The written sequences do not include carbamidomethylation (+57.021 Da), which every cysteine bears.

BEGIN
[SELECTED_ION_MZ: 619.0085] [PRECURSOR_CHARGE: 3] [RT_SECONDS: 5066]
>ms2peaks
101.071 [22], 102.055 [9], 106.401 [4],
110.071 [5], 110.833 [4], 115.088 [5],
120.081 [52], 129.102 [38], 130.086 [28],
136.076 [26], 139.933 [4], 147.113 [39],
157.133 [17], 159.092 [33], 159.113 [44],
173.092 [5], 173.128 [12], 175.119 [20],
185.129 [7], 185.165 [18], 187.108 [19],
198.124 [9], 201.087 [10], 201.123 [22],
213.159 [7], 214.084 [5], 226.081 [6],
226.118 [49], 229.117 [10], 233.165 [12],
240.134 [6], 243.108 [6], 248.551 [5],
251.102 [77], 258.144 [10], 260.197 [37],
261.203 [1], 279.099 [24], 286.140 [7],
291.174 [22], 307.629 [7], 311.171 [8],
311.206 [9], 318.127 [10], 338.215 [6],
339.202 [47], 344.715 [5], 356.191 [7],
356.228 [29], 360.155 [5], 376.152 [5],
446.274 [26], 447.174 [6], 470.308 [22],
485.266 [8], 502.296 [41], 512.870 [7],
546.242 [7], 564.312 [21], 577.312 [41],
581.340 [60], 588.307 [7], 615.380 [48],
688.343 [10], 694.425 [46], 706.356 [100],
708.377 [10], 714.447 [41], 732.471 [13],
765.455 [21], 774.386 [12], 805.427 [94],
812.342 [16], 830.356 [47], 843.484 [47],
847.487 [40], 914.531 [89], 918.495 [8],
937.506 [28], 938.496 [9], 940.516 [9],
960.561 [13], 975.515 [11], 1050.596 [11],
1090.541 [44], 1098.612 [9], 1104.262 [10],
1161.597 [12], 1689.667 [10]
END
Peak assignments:
| m/z | ion |
|---|---|
| 147.113 | y1 +K |
| 260.197 | y2 +L |
| 446.274 | y3 +W |
| 577.312 | y4 +M |
| 706.356 | y5 +E |
| 805.427 | y6 +V |
| 918.495 | y7 +L |
| 975.515 | y8 +G |
| 1090.541 | y9 +N(deam) |
| 1161.597 | y10 +A |
| 356.228 | b3 +KIN |
| 581.340 | b5 +PQ |
| 291.174 | b5++ |
| 694.425 | b6 +L |
| 765.455 | b7 +A |
| 937.506 | b9 +N(deam)G |
| 1050.596 | b10 +L |
| 129.102 | y1-H2O |
| 130.086 | y1-NH3 |
| 688.343 | y5-H2O |
| 338.215 | b3-H2O |
| 339.202 | b3-NH3 |
| 564.312 | b5-NH3 |
| 157.133 | int LA-CO |
| 185.129 | int LA |
| 185.165 | int LV-CO |
| 198.124 | int PQ-CO |
| 201.123 | int VE-CO |
| 213.159 | int LV |
| 226.118 | int PQ |
| 229.117 | int VE |
| 286.140 | int N(deam)GL |
| 318.127 | int MW |
| 360.155 | int VEM |
| 101.071 | Q immonium |
| 102.055 | E immonium |
| 159.092 | W immonium |
Plausible peptides:
  KINPQLAN(deam)GLVEMWLK (98%)
Modifications: deamidation on N8
Calculated mass: 1854.0073 Da
Bond coverage: 12 of 15
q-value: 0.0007
Precursor neutral mass: 1854.004 Da

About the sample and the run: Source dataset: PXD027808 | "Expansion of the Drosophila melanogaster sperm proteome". The origin of the sample is Drosophila melanogaster. Conditions of this sample: strain: w1118; material: sperm from seminal vesicles; time: 7 days old; medium: cornmeal medium. The proteins had been digested by trypsin. The experiment used Q Exactive as its mass spectrometer.